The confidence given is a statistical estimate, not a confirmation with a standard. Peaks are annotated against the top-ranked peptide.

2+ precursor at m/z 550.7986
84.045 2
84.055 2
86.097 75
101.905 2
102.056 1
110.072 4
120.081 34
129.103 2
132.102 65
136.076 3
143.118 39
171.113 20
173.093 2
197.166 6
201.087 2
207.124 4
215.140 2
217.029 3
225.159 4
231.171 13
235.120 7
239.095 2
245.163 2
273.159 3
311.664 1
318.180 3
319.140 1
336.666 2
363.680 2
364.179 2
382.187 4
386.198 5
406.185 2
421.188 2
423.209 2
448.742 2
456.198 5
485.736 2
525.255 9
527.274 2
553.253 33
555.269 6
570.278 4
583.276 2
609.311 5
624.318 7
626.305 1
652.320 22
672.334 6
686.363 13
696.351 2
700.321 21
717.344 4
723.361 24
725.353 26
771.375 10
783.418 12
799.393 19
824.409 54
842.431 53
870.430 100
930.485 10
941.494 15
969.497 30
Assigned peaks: 86.097 -> L/I immonium, 110.072 -> H immonium, 120.081 -> F immonium, 132.102 -> y1, 143.118 -> a2, 171.113 -> b2, 207.124 -> int PH-CO, 231.171 -> y2, 235.120 -> int PH, 318.180 -> b3, 319.140 -> int GGGF, 382.187 -> int FPH, 406.185 -> int PHGGG, 553.253 -> int PHGGGF, 609.311 -> b6, 686.363 -> y7, 723.361 -> b8, 783.418 -> y8, 842.431 -> a9, 870.430 -> b9, 930.485 -> y9, 969.497 -> b10
Peptide call: AVFPHGGGFVL
Estimated confidence: near certain, 99%
Not ruled out: none in contention
Precursor error: +1.1 ppm
Explained intensity: 67%
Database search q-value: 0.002
Source protein: Cyclin-dependent kinase 20 (CDK20, Q8IZL9)
Protein positions: 69-79
Species: Homo sapiens
Residues the ladder does not order: A1-V2, H5-G6

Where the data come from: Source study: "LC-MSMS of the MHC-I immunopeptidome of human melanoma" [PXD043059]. This sample is of Homo sapiens origin. Experimental condition: extract: MHC class I immunoprecipitated peptides. Protease digestion: not performed. Instrument = orbitrap.